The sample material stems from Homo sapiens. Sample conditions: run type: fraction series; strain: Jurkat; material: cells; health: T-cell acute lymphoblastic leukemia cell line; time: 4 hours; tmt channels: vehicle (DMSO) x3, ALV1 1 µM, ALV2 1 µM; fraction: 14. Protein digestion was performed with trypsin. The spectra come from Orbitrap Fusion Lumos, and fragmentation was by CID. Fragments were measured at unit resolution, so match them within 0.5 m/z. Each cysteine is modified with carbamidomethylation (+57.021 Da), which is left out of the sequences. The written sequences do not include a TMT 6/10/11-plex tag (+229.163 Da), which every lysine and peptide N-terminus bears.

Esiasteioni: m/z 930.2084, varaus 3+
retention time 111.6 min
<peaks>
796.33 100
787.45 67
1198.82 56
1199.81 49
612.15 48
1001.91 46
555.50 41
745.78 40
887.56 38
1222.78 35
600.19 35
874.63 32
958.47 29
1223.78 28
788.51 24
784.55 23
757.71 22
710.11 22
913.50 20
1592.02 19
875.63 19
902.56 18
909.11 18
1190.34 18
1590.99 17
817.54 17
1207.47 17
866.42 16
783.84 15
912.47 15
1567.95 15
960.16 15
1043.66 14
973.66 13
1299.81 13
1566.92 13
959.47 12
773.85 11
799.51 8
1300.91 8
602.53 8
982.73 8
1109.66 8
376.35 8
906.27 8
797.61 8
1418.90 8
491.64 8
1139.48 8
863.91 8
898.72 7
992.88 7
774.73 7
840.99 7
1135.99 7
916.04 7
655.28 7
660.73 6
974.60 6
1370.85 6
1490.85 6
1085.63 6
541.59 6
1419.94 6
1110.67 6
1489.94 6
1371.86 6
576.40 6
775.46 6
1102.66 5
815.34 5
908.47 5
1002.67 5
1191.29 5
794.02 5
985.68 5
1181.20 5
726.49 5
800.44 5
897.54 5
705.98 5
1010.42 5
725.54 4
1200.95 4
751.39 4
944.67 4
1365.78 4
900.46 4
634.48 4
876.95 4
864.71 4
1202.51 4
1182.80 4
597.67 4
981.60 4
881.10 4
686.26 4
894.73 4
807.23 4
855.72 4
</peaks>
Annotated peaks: 376.35 (y1 +K); 576.40 (y3 +TV); 787.45 (y5 +PN); 874.63 (y6 +S); 973.66 (y7 +V); 1198.82 (y9 +PQ); 600.19 (y9^2); 1299.81 (y10 +T); 1370.85 (y11 +A); 1566.92 (y13 +PV); 783.84 (y13^2); 725.54 (b4); 981.60 (b7 +NAA); 1109.66 (b8 +Q); 555.50 (b8^2); 1222.78 (b9 +I); 612.15 (b9^2); 1418.90 (b11 +PV); 710.11 (b11^2); 1489.94 (b12 +A); 745.78 (b12^2); 1590.99 (b13 +T); 796.33 (b13^2); 958.47 (b16^2 +PQV); 1001.91 (b17^2 +S); 1207.47 (b21^2); 788.51 (y5 M+1); 875.63 (y6 M+1); 974.60 (y7 M+1); 1110.67 (b8 M+1); 1199.81 (y9 M+1); 1223.78 (b9 M+1); 1300.91 (y10 M+1); 1371.86 (y11 M+1); 1419.94 (b11 M+1); 1490.85 (b12 M+1); 1567.95 (y13 M+1); 1592.02 (b13 M+1)
Putative IDs: {"RPIENAAQIPVATPQVSPNTVK": "99%"}
PTMs: only the fixed ones | Chemical formula: C118[13C]8H212N32[15N]2O36 | Theoretical neutral mass: 2787.6013 Da | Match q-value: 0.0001 | Protein's organism: Homo sapiens